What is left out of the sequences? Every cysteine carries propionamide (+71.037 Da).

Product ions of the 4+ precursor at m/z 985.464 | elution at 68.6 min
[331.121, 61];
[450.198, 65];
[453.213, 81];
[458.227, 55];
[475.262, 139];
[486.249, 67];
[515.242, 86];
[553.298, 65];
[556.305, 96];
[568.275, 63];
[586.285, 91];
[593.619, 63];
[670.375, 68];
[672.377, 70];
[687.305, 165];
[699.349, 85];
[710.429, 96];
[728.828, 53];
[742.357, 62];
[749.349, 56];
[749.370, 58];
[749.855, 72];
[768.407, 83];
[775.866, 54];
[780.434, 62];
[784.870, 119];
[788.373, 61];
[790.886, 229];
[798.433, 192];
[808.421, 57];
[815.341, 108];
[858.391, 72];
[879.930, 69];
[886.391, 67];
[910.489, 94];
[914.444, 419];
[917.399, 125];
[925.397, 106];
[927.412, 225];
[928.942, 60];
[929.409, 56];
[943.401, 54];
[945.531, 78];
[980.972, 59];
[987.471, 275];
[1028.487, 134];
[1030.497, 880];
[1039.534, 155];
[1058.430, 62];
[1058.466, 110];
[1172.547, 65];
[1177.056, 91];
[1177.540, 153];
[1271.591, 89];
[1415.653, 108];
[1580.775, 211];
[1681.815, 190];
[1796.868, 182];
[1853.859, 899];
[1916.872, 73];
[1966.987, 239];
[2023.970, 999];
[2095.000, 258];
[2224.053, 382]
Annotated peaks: 475.262 = y4, 768.407 = y7 +GHV, 910.489 = y9 +AA, 1039.534 = y10 +E, 742.357 = y14^2, 1580.775 = y15 +P, 790.886 = y15^2, 1681.815 = y16 +T, 1796.868 = y17 +D, 1853.859 = y18 +G, 2023.970 = y20 +GI, 2095.000 = y21 +A, 2224.053 = y22 +E, 1177.056 = y23^2 +E, 453.213 = b5, 788.373 = b8 +PHT, 917.399 = b9 +E, 1030.497 = b10 +I, 858.391 = b17^2, 458.227 = y4-NH3, 450.198 = b9-H2O^2, 749.349 = b15-H2O^2, 749.855 = b15-NH3^2, 784.870 = b16-H2O^2, 980.972 = prec-H2O^4
Assignment: (pyro)-QAAAQPHTEIPEGTTAEEAGIGDTPSLEDEAAGHVTQAR
Est. probability: 0.90
Elemental formula: C164H256N48O65; Calculated monoisotopic mass: 3937.8202 Da; Backbone bonds with an ion: 17 of 38; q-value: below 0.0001; Protein match: Isoform Tau-C of Microtubule-associated protein tau (MAPT, P10636-5); Organism: Homo sapiens; Precursor neutral mass: 3937.827 Da; Order not shown by the fragments: Q1-Q5, P6-T8, P11-A16, G20-I21, S26-D29, G33-V35, T36-R39

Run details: In terms of species, the sample is from Homo sapiens. Recorded for this sample: material: cerebral cortex; clinical group: Alzheimer disease; extract: sarkosyl-insoluble fraction. Proteolysis was carried out with trypsin. Recorded on timsTOF Pro.